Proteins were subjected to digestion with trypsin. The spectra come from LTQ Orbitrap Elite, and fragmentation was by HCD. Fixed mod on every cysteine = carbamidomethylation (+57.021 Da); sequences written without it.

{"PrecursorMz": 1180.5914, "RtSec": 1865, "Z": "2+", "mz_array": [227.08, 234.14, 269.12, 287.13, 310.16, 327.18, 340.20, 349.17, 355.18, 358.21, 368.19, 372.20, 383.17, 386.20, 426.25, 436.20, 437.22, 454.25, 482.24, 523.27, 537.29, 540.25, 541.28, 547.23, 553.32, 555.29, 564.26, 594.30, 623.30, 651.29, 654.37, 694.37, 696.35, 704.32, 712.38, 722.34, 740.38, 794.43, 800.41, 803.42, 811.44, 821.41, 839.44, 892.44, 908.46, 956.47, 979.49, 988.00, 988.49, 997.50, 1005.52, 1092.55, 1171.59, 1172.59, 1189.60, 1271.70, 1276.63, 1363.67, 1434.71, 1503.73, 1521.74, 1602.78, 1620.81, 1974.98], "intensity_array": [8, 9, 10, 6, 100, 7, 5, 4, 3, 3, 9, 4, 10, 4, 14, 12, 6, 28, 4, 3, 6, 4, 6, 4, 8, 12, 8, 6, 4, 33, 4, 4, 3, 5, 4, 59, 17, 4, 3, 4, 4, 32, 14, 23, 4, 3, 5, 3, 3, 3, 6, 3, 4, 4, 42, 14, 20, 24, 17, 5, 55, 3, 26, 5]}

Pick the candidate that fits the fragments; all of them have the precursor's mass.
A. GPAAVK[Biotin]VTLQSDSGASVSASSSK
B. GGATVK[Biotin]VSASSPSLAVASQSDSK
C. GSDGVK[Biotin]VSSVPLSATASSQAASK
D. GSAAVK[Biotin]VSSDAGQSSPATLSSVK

Chosen: B (GGATVK[Biotin]VSASSPSLAVASQSDSK).

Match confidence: probable
Annotated peaks:
y7: 722.34
y16: 1521.74
y12: 1189.60
y6: 651.29
int. VK[Biotin]: 454.25
y17: 1620.81
y14: 1363.67
y9: 892.44
y13: 1276.63
b6: 740.38
y15: 1434.71
int. VK[Biotin]-CO: 426.25
b7: 839.44
y4: 436.20
int. TVK[Biotin]: 555.29
b4-H2O: 269.12
b5-H2O: 368.19
y2: 234.14
int. VK[Biotin]V: 553.32
y5: 564.26
int. TVK[Biotin]-H2O: 537.29
b4: 287.13
int. K[Biotin]VS: 541.28
y10: 1005.52
y16-H2O: 1503.73
y7-H2O: 704.32
b9-H2O: 979.49
y18: 1974.98
b5: 386.20
y12-NH3: 1172.59
b11: 1171.59
b8-H2O: 908.46
y3: 349.17
y5-NH3: 547.23
int. TVK[Biotin]V: 654.37
a6: 712.38
a7: 811.44
b9: 997.50
y11: 1092.55
a5: 358.21
y18^2: 988.00
y17-H2O: 1602.78
y10-NH3: 988.49
int. K[Biotin]VS-H2O: 523.27